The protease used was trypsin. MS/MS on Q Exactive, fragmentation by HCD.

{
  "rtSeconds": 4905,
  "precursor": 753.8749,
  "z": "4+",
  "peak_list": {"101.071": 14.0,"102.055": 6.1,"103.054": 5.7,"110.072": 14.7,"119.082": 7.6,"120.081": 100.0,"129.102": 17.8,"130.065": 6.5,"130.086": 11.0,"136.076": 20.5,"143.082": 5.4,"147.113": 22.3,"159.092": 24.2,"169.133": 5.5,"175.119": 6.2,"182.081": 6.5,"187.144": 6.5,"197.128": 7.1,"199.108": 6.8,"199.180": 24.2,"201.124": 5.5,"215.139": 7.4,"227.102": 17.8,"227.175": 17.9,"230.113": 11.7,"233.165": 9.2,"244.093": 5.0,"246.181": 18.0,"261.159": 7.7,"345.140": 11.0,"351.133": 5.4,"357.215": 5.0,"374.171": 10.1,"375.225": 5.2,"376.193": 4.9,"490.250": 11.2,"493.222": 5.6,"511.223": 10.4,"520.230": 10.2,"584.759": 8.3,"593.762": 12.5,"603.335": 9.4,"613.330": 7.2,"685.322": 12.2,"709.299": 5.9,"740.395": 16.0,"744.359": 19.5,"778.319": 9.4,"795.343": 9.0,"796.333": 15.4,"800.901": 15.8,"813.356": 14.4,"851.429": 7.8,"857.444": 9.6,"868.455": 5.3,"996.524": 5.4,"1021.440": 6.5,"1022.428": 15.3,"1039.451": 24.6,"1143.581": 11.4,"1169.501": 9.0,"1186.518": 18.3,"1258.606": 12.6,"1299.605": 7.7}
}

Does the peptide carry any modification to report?
Nope.

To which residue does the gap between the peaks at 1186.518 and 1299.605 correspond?
A difference of 113.087 is observed; it matches leucine or isoleucine (L/I), residue mass 113.084.

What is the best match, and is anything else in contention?
QLMHSESPEFIILTQDFQQHLDEVK
Confidence: 99%
Could also be: none found

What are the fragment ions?
101.071 a1, 102.055 immonium E, 110.072 immonium H, 120.081 immonium F, 129.102 y1-H2O, 130.086 y1-NH3, 147.113 y1, 187.144 LT-CO internal, 197.128 LT-H2O internal, 199.108 PE-CO internal, 199.180 II-CO internal, 215.139 LT internal, 227.102 PE internal, 227.175 II internal, 230.113 TQ internal, 233.165 FI-CO internal, 244.093 QD internal, 246.181 y2, 261.159 FI internal, 345.140 TQD internal, 357.215 y3-H2O, 374.171 PEF internal, 375.225 y3, 490.250 y4, 493.222 b4-NH3, 511.223 b9-H2O++, 520.230 b9++, 584.759 b10-H2O++, 593.762 b10++, 603.335 y5, 685.322 y11-NH3++, 709.299 b6-NH3, 740.395 y6, 744.359 y12++, 795.343 b7-H2O, 796.333 b7-NH3, 800.901 y13++, 813.356 b7, 851.429 y7-NH3, 857.444 y14++, 868.455 y7, 1021.440 b9-H2O, 1022.428 b9-NH3, 1039.451 b9, 1143.581 y9, 1169.501 b10-NH3, 1186.518 b10, 1258.606 y10, 1299.605 b11

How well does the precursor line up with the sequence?
Theoretical m/z = 753.8747, thus error = +0.2 ppm.

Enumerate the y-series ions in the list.
y1, y2, y3, y4, y5, y6, y7, y9, y10, y12, y13 and y14.

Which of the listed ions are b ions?
b7, b9, b10 and b11.